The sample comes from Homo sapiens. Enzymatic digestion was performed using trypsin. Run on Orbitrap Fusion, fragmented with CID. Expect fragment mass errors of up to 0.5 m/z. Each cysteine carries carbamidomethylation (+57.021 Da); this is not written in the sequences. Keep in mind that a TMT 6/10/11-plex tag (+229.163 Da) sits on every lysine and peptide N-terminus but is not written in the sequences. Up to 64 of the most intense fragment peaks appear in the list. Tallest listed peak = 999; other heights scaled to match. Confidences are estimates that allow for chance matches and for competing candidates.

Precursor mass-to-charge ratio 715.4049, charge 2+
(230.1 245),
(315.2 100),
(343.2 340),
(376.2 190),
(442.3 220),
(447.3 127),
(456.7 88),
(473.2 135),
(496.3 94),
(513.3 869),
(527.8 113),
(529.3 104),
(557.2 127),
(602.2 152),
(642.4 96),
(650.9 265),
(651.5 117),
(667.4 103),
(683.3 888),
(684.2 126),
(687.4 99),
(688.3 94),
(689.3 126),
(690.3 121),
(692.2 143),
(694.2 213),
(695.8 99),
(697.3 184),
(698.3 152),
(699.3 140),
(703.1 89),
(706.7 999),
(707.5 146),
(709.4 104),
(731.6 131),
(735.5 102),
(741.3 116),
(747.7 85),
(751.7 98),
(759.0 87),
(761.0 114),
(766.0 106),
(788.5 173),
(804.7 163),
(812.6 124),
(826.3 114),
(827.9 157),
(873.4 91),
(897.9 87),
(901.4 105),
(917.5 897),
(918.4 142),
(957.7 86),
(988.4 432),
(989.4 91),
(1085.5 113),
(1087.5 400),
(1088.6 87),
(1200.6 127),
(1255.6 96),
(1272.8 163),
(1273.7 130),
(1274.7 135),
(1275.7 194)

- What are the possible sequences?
  LVSCVEPAGLR (prob. 99%)

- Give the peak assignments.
  706.7 = precursor-H2O^2+, 917.5 = b6, 513.3 = y5, 988.4 = y9, 1087.5 = y10, 343.2 = b1, 442.3 = b2, 788.5 = b5, 918.4 = b6 isotope, 689.3 = b4, 741.3 = y7, 1085.5 = b8, 901.4 = y8, 529.3 = b3, 315.2 = a1, 642.4 = y6, 1255.6 = b10, 989.4 = y9 isotope, 1088.6 = y10 isotope

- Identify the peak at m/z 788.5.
  The signal at m/z 788.5 is annotated b5: the first 5 residues (LVSCV), charge 1+.